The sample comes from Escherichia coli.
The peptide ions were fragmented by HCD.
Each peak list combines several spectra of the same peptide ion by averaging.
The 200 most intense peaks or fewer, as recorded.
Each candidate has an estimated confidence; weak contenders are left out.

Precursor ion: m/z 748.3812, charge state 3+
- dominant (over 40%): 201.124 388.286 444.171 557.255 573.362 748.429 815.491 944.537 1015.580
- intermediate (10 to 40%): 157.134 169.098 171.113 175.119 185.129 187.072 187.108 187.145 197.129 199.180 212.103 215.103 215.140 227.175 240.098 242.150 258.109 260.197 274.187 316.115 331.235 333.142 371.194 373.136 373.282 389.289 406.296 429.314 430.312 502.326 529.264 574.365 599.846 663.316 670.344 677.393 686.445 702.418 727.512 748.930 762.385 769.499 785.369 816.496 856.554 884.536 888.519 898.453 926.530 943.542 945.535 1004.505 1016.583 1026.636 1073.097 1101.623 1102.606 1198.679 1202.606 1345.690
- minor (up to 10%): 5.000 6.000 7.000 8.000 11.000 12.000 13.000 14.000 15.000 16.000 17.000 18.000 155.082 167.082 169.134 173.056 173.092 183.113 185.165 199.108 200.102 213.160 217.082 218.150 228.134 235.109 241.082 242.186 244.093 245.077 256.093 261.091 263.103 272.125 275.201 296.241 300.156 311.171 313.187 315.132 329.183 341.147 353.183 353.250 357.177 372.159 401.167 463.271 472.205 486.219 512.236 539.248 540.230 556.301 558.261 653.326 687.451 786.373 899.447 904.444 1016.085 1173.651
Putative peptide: ADEQILDIGDASAQ[+0.9840]ELAEILK (very strong)
Molecular formula: C96H159N23O38
Calculated monoisotopic mass: 2242.1216 Da
Matched intensity: 40%
Backbone bonds with an ion: 17 of 20
Interpreted peaks:
ion	m/z
b2	187.072
y3^2	187.145
y2-18	242.186
GDA internal	244.093
y2	260.197
b3	316.115
EQI-18 internal	353.183
IGDA internal	357.177
EQI internal	371.194
DEQ internal	373.136
y3	373.282
DIGD internal	401.167
b4	444.171
DEQI internal	486.219
y4	502.326
a5	529.264
b5-18	539.248
b5-17	540.230
b5	557.255
b5 iso1	558.261
y5	573.362
y5 iso1	574.365
b6-17	653.326
b6	670.344
y6	686.445
y6 iso1	687.451
b7	785.369
b7 iso1	786.373
y7	815.491
y7 iso1	816.496
b8	898.453
b8 iso1	899.447
y8-18	926.530
y8	944.537
y8 iso1	945.535
y9	1015.580
y9 iso1	1016.583
y10	1102.606
y11	1173.651
y13	1345.690